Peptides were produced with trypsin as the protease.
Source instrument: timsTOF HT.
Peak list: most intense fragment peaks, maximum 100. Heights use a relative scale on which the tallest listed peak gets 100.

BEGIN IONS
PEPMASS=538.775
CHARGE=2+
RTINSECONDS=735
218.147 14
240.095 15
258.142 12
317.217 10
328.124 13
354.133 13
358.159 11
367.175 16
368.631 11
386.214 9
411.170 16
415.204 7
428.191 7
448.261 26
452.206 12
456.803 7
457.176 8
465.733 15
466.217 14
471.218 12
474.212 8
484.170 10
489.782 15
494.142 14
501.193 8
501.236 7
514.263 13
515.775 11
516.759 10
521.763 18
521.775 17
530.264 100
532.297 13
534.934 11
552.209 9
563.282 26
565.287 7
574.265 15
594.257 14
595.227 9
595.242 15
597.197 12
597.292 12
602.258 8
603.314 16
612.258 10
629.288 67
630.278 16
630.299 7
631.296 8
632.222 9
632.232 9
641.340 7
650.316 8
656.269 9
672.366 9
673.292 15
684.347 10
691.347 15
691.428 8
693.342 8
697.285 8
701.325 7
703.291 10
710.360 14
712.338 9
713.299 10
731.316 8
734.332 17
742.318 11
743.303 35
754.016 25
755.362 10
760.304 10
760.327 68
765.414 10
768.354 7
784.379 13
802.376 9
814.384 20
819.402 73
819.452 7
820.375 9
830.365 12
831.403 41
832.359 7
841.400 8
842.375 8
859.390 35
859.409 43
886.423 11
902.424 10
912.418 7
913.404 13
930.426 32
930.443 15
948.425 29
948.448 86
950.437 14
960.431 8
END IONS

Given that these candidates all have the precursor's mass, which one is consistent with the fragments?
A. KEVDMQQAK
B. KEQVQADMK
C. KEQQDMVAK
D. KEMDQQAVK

C, which is KEQQDMVAK. How many b and y ions match? 6 for A, 5 for B, 13 for C and 6 for D.

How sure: 99%
Fragment ions:
218.147 → y2
258.142 → b2
317.217 → y3
448.261 → y4
466.217 → y8-17^2+
501.193 → int. EQQD
514.263 → b4
530.264 → precursor-17^2+
563.282 → y5
612.258 → b5-17
629.288 → b5
691.347 → y6
742.318 → b6-18
743.303 → b6-17
760.327 → b6
802.376 → y7-17
819.402 → y7
831.403 → a7
841.400 → b7-18
842.375 → b7-17
859.390 → b7
912.418 → b8-18
913.404 → b8-17
930.443 → b8
948.448 → y8